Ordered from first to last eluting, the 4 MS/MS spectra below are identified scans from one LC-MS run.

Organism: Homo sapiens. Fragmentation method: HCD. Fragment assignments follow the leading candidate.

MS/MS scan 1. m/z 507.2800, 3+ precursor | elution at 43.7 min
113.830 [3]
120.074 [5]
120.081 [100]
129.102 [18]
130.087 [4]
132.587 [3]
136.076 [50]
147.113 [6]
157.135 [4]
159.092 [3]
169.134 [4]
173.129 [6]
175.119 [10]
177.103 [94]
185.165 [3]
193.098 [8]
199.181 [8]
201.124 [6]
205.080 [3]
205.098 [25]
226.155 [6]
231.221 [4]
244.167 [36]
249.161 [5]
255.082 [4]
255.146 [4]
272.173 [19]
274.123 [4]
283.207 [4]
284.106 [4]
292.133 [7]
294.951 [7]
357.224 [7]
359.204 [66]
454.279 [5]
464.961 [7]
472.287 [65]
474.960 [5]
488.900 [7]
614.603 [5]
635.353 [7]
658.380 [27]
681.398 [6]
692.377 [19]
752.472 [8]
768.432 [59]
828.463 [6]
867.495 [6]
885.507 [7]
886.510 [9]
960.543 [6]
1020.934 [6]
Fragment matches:
imm(F)	120.081
imm(Y)	136.076
int(SI-CO)	173.129
y1	175.119
a2	177.103
int(SI)	201.124
b2	205.098
y2-NH3	255.146
y2	272.173
b3-H2O	274.123
b3	292.133
int(SIR)	357.224
y3	359.204
y4-H2O	454.279
y4	472.287
y5	635.353
y12 2+	658.380
y6	692.377
b8	828.463
b9-H2O	867.495
b9	885.507
Sequences that fit:
#1 GFSIRPVAGYLSPR	0.90

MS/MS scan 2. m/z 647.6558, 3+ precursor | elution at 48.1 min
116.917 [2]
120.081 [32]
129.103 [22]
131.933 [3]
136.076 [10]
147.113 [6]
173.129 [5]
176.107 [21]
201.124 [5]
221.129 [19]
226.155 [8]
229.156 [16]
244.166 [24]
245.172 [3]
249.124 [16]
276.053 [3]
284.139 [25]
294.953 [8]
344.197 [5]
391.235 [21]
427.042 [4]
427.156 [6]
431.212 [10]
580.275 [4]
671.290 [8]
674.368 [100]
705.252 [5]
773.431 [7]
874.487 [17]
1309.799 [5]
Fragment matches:
imm(F)	120.081
y1-H2O	129.103
y1	147.113
int(TV-CO)	173.129
int(TV)	201.124
a2	221.129
y2-H2O	226.155
y2	244.166
b2	249.124
int(PW)	284.139
b3-H2O	344.197
y3	391.235
y5	674.368
y6	773.431
y7	874.487
Sequences that fit:
#1 FTLKEDGM[Oxidation]ETVPWFPK	0.90

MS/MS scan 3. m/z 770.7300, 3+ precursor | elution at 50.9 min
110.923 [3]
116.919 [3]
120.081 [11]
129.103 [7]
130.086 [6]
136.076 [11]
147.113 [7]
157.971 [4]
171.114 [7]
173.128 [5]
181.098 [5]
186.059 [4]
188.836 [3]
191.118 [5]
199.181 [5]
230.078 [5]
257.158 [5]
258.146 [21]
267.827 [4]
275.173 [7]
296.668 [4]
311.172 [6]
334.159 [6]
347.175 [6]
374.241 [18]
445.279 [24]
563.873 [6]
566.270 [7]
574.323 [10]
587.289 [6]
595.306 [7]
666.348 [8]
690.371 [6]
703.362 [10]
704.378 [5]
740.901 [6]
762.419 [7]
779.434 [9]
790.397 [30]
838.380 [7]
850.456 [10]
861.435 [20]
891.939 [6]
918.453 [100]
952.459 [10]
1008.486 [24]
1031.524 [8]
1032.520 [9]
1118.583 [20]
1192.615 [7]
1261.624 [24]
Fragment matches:
imm(F)	120.081
y1-H2O	129.103
y1-NH3	130.086
y1	147.113
int(IG)	171.114
a2	191.118
y2-NH3	258.146
y2	275.173
b3	347.175
y3	374.241
y4	445.279
y5	574.323
y12 2+	595.306
y6	703.362
y7	790.397
b7	838.380
y8	861.435
y9	918.453
b9	1008.486
y10	1031.524
y10 13C	1032.520
y11	1118.583
b11	1192.615
b12-H2O	1261.624
Sequences that fit:
#1 FAQFSQEIGLASLGASEEAVQK	0.99

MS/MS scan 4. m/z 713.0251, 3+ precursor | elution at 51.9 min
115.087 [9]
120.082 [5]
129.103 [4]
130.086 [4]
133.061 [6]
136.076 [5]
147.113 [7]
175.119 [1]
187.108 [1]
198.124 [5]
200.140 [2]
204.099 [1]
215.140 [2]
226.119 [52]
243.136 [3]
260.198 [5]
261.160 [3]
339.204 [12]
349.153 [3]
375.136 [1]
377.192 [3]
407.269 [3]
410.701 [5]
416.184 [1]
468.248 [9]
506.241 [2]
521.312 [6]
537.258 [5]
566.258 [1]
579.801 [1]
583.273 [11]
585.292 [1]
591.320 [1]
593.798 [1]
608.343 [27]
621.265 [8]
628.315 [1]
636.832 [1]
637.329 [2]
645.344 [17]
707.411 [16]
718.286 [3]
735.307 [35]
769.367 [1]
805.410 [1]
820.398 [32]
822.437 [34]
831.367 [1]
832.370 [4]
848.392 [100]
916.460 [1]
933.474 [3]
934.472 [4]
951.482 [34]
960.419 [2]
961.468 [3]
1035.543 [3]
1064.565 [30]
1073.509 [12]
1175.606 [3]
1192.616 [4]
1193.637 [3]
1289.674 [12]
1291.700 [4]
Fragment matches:
imm(F)	120.082
y1-H2O	129.103
y1-NH3	130.086
imm(Y)	136.076
y1	147.113
int(VS)	187.108
int(PQ-CO)	198.124
int(LE-CO)	215.140
int(PQ)	226.119
int(LE)	243.136
y2	260.198
y4 2+	261.160
int(IPQ)	339.204
int(SNF)	349.153
b3	377.192
y3	407.269
b7-NH3 2+	416.184
int(PQLE)	468.248
b4	506.241
y4	521.312
b9 2+	537.258
int(PQLED)	583.273
b10-NH3 2+	585.292
y5-NH3	591.320
b10 2+	593.798
y5	608.343
b5	621.265
y11-NH3 2+	636.832
y11 2+	645.344
y6	707.411
b6-NH3	718.286
b6	735.307
y7-NH3	805.410
a7	820.398
y7	822.437
b7-NH3	831.367
b7	848.392
y8-H2O	933.474
y8	951.482
y9	1064.565
b9	1073.509
y10-NH3	1175.606
y10	1192.616
y11	1289.674
Sequences that fit:
#1 GYREDNIPQLEDVSNFLK	0.99